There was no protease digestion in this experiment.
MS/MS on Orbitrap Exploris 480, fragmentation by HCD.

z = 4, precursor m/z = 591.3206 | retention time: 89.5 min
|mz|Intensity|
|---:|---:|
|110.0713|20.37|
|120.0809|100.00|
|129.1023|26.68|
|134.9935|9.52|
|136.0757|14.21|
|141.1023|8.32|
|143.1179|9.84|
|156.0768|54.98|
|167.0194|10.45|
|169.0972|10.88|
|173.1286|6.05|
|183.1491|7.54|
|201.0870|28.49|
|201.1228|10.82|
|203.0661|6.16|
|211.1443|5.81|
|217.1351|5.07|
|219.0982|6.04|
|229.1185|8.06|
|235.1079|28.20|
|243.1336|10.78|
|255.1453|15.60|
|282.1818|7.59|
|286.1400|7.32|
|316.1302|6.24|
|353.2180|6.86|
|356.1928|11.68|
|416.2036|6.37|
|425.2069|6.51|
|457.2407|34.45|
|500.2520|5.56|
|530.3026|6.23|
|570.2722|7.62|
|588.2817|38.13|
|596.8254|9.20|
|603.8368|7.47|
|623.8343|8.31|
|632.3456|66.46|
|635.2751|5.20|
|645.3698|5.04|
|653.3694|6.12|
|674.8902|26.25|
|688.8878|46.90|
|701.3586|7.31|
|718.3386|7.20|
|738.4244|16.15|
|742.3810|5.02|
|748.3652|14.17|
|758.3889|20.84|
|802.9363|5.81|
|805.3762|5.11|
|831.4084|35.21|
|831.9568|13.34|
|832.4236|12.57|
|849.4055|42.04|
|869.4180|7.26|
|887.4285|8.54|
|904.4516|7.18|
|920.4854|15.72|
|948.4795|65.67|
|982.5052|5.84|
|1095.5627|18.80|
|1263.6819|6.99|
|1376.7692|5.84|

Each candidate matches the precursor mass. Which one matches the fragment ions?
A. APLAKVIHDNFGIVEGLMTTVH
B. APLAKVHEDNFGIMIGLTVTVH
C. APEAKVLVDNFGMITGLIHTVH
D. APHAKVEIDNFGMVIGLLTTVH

Option A. b and y ion matches: 19 for A, 6 for B, 4 for C and 5 for D.

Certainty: 99%
Assigned peaks:
156.08	y1
255.15	y2
356.19	y3
457.24	y4
588.28	y5
701.36	y6
758.39	y7
887.43	y8
169.10	b2
282.18	b3
353.22	b4
530.30	b10 2+
603.84	b11 2+
1263.68	b12
632.35	b12 2+
1376.77	b13
688.89	b13 2+
738.42	b14 2+
802.94	b15 2+
570.27	y5-H2O
869.42	y8-H2O
623.83	b12-NH3 2+
141.10	a2
173.13	int. TV-CO
183.15	int. PL-CO
201.12	int. TV
211.14	int. PL
229.12	int. VE
286.14	int. VEG
110.07	immonium H
120.08	immonium F